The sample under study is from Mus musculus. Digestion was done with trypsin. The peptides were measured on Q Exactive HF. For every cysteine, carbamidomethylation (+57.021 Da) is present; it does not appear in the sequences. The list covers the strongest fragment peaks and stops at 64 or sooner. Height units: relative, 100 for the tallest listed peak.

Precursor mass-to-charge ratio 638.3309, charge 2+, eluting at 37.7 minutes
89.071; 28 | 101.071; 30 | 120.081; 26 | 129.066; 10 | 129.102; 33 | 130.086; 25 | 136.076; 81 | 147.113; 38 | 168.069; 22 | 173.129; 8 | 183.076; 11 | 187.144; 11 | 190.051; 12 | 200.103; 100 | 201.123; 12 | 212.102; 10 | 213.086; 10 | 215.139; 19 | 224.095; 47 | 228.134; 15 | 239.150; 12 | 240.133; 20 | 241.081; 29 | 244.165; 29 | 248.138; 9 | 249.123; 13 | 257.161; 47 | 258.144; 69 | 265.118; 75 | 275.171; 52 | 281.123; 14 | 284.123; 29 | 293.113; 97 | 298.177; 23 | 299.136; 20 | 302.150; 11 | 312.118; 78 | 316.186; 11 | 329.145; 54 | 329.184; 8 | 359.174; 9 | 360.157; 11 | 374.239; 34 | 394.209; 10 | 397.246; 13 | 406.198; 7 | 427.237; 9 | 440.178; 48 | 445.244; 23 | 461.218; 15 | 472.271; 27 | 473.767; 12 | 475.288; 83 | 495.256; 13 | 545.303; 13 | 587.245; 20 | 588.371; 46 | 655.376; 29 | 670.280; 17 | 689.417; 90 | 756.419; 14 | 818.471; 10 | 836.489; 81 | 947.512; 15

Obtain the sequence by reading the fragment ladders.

A neutral mass of 1274.647 Da follows from the precursor at m/z 638.3309 with charge 2+.

From a start of water plus a proton (19.018), the y ions read from the C-terminal end:
y1 147.113: +128.095 = K
y2 275.171: +128.058 = Q
y3 374.239: +99.068 = V
y4 475.288: +101.049 = T
y5 588.371: +113.083 = L/I
y6 689.417: +101.046 = T
y7 836.489: +147.072 = F
Intact peptide (MH+) less the final y ion: 439.17 = a stretch of undetermined residues

b series, N-terminal residue first, counted from a proton (1.007):
b ion 241.081: +240.074 = a stretch of undetermined residues
b ion 312.118: +71.037 = A
b ion 440.178: +128.060 = Q
b ion 587.245: +147.067 = F

The steps fix [240.074]AQFTLTVQK, where a mass stands for residues that they leave open. L is written for L/I.

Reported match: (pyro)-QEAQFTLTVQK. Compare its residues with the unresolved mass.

The gap of 240.074 is (pyro)-QE, calculated 240.075.
Calculated mass 1274.651 Da; observed 1274.647 Da.

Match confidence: near certain
Fragment matches: Q immonium = 101.071 | F immonium = 120.081 | y1-H2O = 129.102 | y1-NH3 = 130.086 | y1 = 147.113 | int TV-CO = 173.129 | int TL-CO = 187.144 | int AQ = 200.103 | int TV = 201.123 | a2 = 213.086 | int TL = 215.139 | int VQ = 228.134 | b2 = 241.081 | int FT = 249.123 | y2-H2O = 257.161 | y2-NH3 = 258.144 | y2 = 275.171 | a3 = 284.123 | int TLT-H2O = 298.177 | b3 = 312.118 | int TLT = 316.186 | int EAQ = 329.145 | int TVQ = 329.184 | y3 = 374.239 | b4 = 440.178 | y8-H2O^2 = 473.767 | y4 = 475.288 | b5 = 587.245 | y5 = 588.371 | b6-H2O = 670.280 | y6 = 689.417 | y7-H2O = 818.471 | y7 = 836.489 | y8-NH3 = 947.512